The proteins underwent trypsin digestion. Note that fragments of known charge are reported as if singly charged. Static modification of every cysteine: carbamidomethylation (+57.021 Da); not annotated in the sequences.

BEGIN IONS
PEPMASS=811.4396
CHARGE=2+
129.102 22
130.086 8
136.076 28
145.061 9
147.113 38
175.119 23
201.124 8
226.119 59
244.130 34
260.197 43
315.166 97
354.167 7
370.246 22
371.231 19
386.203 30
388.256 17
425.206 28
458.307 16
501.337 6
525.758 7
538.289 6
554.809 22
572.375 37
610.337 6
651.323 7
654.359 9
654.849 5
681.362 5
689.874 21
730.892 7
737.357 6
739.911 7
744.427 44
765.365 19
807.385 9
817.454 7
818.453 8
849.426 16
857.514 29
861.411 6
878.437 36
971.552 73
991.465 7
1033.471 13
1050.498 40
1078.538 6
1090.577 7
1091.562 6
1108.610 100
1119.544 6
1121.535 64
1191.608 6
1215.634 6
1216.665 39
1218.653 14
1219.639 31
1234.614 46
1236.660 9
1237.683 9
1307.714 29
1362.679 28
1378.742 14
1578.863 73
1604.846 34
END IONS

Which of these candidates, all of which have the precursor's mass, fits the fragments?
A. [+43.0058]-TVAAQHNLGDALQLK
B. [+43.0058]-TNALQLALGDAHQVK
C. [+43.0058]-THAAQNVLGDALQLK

Answer: A

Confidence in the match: 85%
Annotation: y1+ = 147.113, y2+ = 260.197, y3+ = 388.256, y4+ = 501.337, y5+ = 572.375, y7+ = 744.427, y8+ = 857.514, y9+ = 971.552, y10+ = 1108.610, y10++ = 554.809, y11+ = 1236.660, y12+ = 1307.714, y12++ = 654.359, y13+ = 1378.742, y13++ = 689.874, b1+ = 145.061, b2+ = 244.130, b3+ = 315.166, b4+ = 386.203, b6+ = 651.323, b7+ = 765.365, b8+ = 878.437, b10+ = 1050.498, b10++ = 525.758, b11+ = 1121.535, b12+ = 1234.614, b13+ = 1362.679, y1-H2O+ = 129.102, y1-NH3+ = 130.086, y3-H2O+ = 370.246, y3-NH3+ = 371.231, y11-H2O+ = 1218.653, y11-NH3+ = 1219.639, y13-NH3++ = 681.362, y14-NH3++ = 730.892, b2-H2O+ = 226.119, b8-NH3+ = 861.411, b10-NH3+ = 1033.471